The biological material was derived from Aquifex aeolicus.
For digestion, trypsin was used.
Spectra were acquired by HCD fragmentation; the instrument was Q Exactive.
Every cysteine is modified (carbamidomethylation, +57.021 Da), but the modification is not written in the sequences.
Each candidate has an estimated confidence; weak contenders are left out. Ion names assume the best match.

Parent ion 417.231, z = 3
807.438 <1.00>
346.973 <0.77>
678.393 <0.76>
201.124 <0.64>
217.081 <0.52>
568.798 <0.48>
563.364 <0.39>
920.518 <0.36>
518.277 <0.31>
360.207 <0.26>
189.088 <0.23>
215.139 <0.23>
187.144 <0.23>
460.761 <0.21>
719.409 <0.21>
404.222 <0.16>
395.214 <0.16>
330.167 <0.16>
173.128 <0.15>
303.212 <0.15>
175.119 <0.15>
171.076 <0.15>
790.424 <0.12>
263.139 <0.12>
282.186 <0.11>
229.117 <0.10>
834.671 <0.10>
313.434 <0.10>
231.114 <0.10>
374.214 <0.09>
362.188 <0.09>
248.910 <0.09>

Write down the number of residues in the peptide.
Residues: 10.

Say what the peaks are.
a2 187.144; TD-CO internal 189.088; DL-CO internal 201.124; b2 215.139; TD internal 217.081; DL internal 229.117; y4++ 282.186; y2 303.212; b3 330.167; y6-H2O++ 395.214; y6++ 404.222; y7++ 460.761; y8++ 518.277; y4 563.364; y9++ 568.798; y5 678.393; y6 807.438; y7 920.518

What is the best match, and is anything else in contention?
ITDLEDFLRK [99%]

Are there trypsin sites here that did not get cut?
1 in total, after R9.